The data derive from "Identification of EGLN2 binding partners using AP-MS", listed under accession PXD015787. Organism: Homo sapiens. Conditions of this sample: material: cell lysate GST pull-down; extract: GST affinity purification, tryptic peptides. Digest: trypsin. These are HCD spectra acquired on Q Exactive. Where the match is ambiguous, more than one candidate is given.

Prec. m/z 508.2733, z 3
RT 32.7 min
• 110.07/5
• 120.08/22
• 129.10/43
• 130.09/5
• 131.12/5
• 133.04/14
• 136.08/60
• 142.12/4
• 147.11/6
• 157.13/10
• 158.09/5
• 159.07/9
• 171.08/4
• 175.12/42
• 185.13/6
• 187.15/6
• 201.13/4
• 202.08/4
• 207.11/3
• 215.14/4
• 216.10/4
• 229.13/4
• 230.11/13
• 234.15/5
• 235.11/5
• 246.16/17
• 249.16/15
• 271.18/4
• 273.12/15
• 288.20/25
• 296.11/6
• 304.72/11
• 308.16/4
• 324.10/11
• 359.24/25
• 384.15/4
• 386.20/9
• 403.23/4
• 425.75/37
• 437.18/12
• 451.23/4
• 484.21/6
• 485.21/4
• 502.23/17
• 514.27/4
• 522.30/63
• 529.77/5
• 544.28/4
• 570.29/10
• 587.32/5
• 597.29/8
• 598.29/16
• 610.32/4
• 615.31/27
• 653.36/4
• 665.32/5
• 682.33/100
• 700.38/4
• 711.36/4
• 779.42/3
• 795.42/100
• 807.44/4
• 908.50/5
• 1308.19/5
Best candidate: ITQSNAILC[Carbamidomethyl]YIAR (confident)
Elemental formula: C66H111N19O20S
Precursor error: +0.5 ppm
Intensity explained: 66%
Bonds covered: 9 of 12
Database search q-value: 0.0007
Neutral mass: 1521.798 Da
Residues whose order the peaks leave open: I1-T2, Q3-N5
Fragment matches:
- y5, 682.33
- y6, 795.42
- y4, 522.30
- immonium Y, 136.08
- y1, 175.12
- b6, 615.31
- y3, 359.24
- y2, 246.16
- b6-17, 598.29
- internal SNA, 273.12
- immonium C(cam), 133.04
- internal TQ, 230.11
- internal LC[Carbamidomethyl]Y, 437.18
- internal C[Carbamidomethyl]Y, 324.10
- internal AI-28, 157.13
- internal SNAI, 386.20
- internal AI, 185.13
- a2, 187.15
- internal C[Carbamidomethyl]Y-28, 296.11
- y7, 908.50
- y1-17, 158.09
- y5-17, 665.32
- b5, 544.28
- internal QS, 216.10
- b2, 215.14
- internal SN, 202.08
- b7-17, 711.36
- y2-17, 229.13